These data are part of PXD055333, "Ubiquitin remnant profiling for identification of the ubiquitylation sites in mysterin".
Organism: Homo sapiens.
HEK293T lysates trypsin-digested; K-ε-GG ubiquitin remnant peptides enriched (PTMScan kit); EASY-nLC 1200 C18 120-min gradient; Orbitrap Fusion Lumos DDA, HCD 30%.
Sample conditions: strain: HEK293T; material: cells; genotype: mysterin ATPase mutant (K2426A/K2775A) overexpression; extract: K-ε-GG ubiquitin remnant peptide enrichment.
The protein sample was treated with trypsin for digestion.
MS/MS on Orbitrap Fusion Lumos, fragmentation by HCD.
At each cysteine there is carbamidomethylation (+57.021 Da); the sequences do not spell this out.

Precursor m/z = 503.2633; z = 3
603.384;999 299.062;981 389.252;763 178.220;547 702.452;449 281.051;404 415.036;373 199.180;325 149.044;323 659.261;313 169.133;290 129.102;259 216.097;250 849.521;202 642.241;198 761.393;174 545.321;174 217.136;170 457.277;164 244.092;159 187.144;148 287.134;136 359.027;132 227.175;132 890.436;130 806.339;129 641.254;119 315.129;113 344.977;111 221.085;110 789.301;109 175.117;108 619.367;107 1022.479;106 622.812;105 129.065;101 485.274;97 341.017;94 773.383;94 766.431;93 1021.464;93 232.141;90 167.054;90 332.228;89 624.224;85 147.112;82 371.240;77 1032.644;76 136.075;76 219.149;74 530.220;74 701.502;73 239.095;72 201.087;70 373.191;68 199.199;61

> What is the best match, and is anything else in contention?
{"TNAENEFVTIK(+114.04)K": "98%"}

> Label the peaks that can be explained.
603.384 [y4], 389.252 [y2], 702.452 [y5], 659.261 [b6], 129.102 [y1-H2O], 216.097 [b2], 849.521 [y6], 642.241 [b6-NH3], 457.277 [int. TIK(+114.04)], 287.134 [b3], 806.339 [b7], 641.254 [b6-H2O], 315.129 [int. NAE], 789.301 [b7-NH3], 147.112 [y1], 371.240 [y2-H2O], 530.220 [b5]

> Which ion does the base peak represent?
The ion observed at m/z 603.384 is y4. It represents the last 4 residues (TIKK), charge 1+.

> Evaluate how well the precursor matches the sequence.
The m/z should be 503.2632 in theory, so the error is +0.2 ppm.